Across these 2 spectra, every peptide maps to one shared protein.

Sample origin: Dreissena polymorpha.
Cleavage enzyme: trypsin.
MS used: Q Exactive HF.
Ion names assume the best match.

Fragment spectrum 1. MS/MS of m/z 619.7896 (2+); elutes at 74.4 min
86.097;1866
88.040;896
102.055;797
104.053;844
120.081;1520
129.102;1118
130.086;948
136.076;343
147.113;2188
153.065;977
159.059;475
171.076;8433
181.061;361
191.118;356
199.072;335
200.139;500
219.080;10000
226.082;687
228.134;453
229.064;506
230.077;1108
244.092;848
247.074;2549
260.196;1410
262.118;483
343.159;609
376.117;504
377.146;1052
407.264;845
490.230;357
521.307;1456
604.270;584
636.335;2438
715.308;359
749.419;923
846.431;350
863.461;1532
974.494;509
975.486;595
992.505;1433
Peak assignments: y1 (147.11); y2 (260.20); y3 (407.26); y4 (521.31); y5 (636.34); y6 (749.42); y7 (863.46); y8 (992.51); b2 (247.07); b3 (376.12); y1-H2O (129.10); y1-NH3 (130.09); y7-NH3 (846.43); y8-H2O (974.49); y8-NH3 (975.49); b2-H2O (229.06); a1 (88.04); a2 (219.08); int NI-CO (200.14); int EN-H2O (226.08); int NI (228.13); int DN (230.08); int EN (244.09); int NF (262.12); int NID (343.16); int DNF (377.15); int IDNF (490.23); imm(L/I) (86.10); imm(E) (102.06); imm(M) (104.05); imm(F) (120.08)
Leading candidate: DMENIDNFLK (very strong)

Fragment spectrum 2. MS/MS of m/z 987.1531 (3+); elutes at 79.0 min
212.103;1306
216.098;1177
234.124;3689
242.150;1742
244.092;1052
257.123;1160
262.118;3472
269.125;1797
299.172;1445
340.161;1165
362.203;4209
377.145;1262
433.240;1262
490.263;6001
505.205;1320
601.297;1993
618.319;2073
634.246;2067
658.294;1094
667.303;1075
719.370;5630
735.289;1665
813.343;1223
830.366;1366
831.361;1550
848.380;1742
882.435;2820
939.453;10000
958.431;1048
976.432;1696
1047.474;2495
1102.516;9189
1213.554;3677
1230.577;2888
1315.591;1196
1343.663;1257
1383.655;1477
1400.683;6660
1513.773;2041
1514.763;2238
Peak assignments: y3 (362.20); y4 (433.24); y5 (490.26); y6 (618.32); y7 (719.37); y8 (882.44); y9 (939.45); y10 (1102.52); y11 (1230.58); y12 (1343.66); y13 (1400.68); y14 (1513.77); b2 (262.12); b3 (377.15); b4 (505.21); b5 (634.25); b6 (735.29); b7 (848.38); b8 (976.43); b9 (1047.47); y6-NH3 (601.30); y11-NH3 (1213.55); y13-NH3 (1383.66); b7-H2O (830.37); b7-NH3 (831.36); b8-H2O (958.43); b12-H2O (1315.59); a2 (234.12); int SQ (216.10); int LQ (242.15); int DQ (244.09); int QAG (257.12); int GLQ (299.17); y14+i (1514.76)
Leading candidate: NFDQETLQAGQTLIGLQYGYTQGASQK (very strong)

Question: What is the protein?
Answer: Transgelin (DPMN_103316, A0A9D4H5V8).

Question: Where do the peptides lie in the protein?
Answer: DMENIDNFLK (95-104), NFDQETLQAGQTLIGLQYGYTQGASQK (164-190).

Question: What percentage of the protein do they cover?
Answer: The peptides include 37 of the 202 residues of the protein (18%).